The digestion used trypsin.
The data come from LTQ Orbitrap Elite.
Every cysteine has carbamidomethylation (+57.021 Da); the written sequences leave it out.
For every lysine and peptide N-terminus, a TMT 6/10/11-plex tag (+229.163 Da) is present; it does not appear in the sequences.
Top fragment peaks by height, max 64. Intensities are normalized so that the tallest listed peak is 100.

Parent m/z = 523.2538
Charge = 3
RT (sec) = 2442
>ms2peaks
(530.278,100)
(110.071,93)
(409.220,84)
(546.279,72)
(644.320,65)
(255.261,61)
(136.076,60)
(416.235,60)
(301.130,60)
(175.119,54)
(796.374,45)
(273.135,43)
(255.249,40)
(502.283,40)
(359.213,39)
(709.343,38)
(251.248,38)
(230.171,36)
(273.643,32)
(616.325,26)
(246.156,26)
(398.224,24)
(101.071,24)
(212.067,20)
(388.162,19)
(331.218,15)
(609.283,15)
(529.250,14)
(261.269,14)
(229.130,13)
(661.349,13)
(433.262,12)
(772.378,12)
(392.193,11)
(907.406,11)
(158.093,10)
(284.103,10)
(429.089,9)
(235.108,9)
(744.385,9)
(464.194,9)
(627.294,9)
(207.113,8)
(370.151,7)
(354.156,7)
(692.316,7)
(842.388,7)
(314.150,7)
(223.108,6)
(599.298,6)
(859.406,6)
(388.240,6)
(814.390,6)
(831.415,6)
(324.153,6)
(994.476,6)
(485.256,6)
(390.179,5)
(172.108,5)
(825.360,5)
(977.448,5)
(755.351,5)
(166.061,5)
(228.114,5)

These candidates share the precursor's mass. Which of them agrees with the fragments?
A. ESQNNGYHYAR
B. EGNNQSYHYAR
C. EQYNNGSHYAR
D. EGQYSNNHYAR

B
The counts of b and y ions that match are 8 for A, 13 for B, 6 for C and 7 for D.

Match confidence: 99%
Peak annotations: 175.12 is y1, 246.16 is y2, 409.22 is y3, 546.28 is y4, 273.64 is y4++, 709.34 is y5, 796.37 is y6, 359.21 is b1, 416.24 is b2, 530.28 is b3, 644.32 is b4, 772.38 is b5, 859.41 is b6, 158.09 is y1-NH3, 229.13 is y2-NH3, 392.19 is y3-NH3, 529.25 is y4-NH3, 692.32 is y5-NH3, 390.18 is y6-NH3++, 907.41 is y7-NH3, 398.22 is b2-H2O, 627.29 is b4-NH3, 755.35 is b5-NH3, 842.39 is b6-NH3, 331.22 is a1, 388.24 is a2, 502.28 is a3, 616.33 is a4, 744.39 is a5, 831.42 is a6, 207.11 is internal-YA-CO, 235.11 is internal-YA, 273.14 is internal-YH-CO, 301.13 is internal-YH, 370.15 is internal-SYH-H2O, 388.16 is internal-SYH, 464.19 is internal-YHY, 101.07 is Q immonium, 110.07 is H immonium, 136.08 is Y immonium, 230.17 is intact tag